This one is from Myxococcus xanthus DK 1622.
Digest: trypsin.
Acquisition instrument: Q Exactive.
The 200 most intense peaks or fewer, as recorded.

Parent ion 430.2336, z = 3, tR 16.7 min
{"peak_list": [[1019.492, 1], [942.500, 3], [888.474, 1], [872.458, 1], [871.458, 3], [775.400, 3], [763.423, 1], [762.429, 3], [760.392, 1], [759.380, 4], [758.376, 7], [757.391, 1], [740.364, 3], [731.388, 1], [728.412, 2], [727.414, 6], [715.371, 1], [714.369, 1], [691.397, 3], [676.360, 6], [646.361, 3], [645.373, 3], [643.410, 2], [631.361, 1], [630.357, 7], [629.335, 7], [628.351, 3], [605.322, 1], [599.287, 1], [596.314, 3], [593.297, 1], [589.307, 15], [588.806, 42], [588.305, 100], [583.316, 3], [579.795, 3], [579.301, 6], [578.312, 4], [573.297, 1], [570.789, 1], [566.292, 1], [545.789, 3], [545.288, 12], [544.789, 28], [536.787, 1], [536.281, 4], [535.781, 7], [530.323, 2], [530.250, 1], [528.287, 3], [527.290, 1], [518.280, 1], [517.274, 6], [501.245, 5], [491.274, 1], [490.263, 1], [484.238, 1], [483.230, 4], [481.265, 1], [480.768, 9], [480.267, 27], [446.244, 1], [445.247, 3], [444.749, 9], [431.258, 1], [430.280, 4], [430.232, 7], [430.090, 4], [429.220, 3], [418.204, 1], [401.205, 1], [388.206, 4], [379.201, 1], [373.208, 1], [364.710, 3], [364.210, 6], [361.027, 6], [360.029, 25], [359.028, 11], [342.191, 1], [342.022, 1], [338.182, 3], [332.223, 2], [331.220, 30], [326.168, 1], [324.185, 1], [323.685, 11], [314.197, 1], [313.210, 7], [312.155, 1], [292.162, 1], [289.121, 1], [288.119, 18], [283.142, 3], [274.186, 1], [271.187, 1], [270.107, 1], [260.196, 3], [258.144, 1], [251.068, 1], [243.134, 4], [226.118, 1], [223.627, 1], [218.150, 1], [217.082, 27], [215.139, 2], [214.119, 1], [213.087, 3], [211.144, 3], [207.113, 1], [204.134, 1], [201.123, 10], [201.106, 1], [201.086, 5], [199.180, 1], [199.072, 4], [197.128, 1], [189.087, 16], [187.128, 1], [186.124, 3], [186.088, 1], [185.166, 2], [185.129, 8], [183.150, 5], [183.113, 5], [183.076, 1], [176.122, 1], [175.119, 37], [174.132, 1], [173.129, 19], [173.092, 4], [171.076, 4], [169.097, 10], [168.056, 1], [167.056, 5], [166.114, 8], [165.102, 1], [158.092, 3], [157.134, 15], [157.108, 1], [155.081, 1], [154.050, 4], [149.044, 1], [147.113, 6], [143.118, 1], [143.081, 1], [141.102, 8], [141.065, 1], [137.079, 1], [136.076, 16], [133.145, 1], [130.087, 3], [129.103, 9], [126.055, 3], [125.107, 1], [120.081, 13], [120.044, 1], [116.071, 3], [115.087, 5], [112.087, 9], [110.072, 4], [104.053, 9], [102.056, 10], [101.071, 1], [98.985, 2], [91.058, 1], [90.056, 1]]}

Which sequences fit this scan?
ISEALETVDRR
Posterior probability: 99%
Close rivals: none

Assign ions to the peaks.
  102.06 imm E
  112.09 imm R-NH3
  157.11 y1-H2O
  157.13 int(AL-CO)
  158.09 y1-NH3
  166.11 y2^2+
  173.09 int(EA-CO)
  173.13 a2
  174.13 a2 13C
  175.12 y1
  176.12 y1 13C
  183.08 int(EA-H2O)
  183.11 b2-H2O
  185.13 int(AL)
  189.09 int(SE-CO)
  199.07 int(SE-H2O)
  201.09 int(EA)
  201.12 b2
  215.14 int(LE-CO)
  217.08 int(SE)
  223.63 y3^2+
  243.13 int(LE)
  270.11 int(SEA-H2O)
  288.12 int(SEA)
  289.12 int(SEA) 13C
  312.16 b3-H2O
  313.21 y2-H2O
  314.20 y2-NH3
  323.69 y5^2+
  324.19 y5^2+ 13C
  331.22 y2
  332.22 y2 13C
  373.21 a4
  379.20 y6-H2O^2+
  388.21 y6^2+
  401.21 b4
  430.23 prec^3+
  444.75 y7^2+
  445.25 y7^2+ 13C
  446.24 y3
  480.27 y8^2+
  480.77 y8^2+ 13C
  481.27 y8^2+ 13C2
  528.29 y4-NH3
  535.78 y9-H2O^2+
  536.28 y9-H2O^2+ 13C
  536.79 y9-H2O^2+ 13C2
  544.79 y9^2+
  545.29 y9^2+ 13C
  545.79 y9^2+ 13C2
  579.30 y10-H2O^2+
  579.80 y10-NH3^2+
  588.31 y10^2+
  588.81 y10^2+ 13C
  589.31 y10^2+ 13C2
  628.35 y5-H2O
  629.34 y5-NH3
  646.36 y5
  757.39 y6-H2O
  758.38 y6-NH3
  759.38 y6-NH3 13C
  775.40 y6
  871.46 y7-NH3
  872.46 y7-NH3 13C
  942.50 y8-NH3

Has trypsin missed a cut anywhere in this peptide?
Cleavage did not occur after R10; the total is 1.

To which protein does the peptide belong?
Small ribosomal subunit protein uS4A (rpsD1, Q1D749), residues 157 to 167.

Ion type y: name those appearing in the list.
y1, y2, y3, y5, y6, y7, y8, y9 and y10.

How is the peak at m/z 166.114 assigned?
The peak at m/z 166.114 is the ion y2^2+, which here means the last 2 residues (RR), charge 2+.